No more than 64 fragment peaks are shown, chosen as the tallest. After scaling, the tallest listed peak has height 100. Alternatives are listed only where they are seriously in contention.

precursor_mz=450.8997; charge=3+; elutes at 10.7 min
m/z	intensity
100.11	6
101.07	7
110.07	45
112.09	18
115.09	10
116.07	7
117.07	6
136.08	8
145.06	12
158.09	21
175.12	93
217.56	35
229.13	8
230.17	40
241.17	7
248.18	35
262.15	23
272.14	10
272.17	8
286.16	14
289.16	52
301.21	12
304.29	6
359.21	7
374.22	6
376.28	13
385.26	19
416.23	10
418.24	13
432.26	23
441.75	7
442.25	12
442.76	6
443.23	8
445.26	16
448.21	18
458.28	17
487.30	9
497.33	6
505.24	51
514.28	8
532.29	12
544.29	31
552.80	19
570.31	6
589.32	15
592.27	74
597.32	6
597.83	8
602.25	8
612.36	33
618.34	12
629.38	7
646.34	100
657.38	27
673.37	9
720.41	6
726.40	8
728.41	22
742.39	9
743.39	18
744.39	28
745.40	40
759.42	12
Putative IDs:
* [TMT6plex]-SGASGGLSGGESR, 99%
Modified residues: a TMT 6/10/11-plex tag on the N-terminus
Mass error: +2.6 ppm
Share of listed intensity explained: 42%
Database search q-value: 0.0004
Measured neutral mass: 1349.677 Da
Explained peaks: 112.09 [Imm-R-NH3]; 158.09 [y1-NH3]; 175.12 [y1]; 230.17 [intact tag]; 262.15 [y2]; 374.22 [b2]; 445.26 [b3]; 448.21 [y4]; 505.24 [y5]; 514.28 [b4-H2O]; 532.29 [b4]; 589.32 [b5]; 592.27 [y6]; 618.34 [a6]; 646.34 [b6]; 759.42 [b7]

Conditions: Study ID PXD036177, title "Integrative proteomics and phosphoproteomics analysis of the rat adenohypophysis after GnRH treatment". This one is from Rattus norvegicus. Recorded for this sample: material: adenohypophysis; multiplexed conditions: negative control and GnRH (gonadorelin) treated. Enzymatic digestion was performed using trypsin. How were the spectra acquired? On Q Exactive HF, using HCD.